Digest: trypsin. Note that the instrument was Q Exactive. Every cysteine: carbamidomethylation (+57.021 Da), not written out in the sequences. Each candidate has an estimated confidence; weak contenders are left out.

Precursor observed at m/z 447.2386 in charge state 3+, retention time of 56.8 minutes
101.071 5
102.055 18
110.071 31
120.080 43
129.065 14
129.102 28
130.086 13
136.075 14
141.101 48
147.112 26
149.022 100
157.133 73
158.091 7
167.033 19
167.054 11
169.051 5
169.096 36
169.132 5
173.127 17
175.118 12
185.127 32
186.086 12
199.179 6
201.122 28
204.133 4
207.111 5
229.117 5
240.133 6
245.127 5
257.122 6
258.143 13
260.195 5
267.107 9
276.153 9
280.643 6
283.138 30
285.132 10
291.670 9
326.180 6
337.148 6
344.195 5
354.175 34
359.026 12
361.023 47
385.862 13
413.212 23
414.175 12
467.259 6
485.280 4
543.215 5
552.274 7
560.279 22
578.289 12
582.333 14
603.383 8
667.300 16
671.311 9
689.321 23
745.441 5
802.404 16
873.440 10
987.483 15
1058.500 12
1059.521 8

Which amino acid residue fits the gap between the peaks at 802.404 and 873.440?
The interval measures 71.036 and matches alanine (A), residue mass 71.037.

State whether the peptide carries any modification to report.
None.

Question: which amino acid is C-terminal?
Lysine, i.e. K.

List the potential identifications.
LAPANALEFHEK
Confidence: high, 99%

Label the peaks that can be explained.
mz,ion
147.112,y1 +K
276.153,y2 +E
413.212,y3 +H
207.111,y3^2
560.279,y4 +F
280.643,y4^2
689.321,y5 +E
802.404,y6 +L
873.440,y7 +A
987.483,y8 +N
578.289,y10^2 +PA
385.862,y10^3
185.127,b2 +LA
467.259,b5 +PAN
129.102,y1-H2O
130.086,y1-NH3
258.143,y2-H2O
671.311,y5-H2O
157.133,a2
240.133,int APA
257.122,int ANA
283.138,int PAN
354.175,int APAN
414.175,int EFH
543.215,int EFHE
102.055,immonium E
110.071,immonium H
120.080,immonium F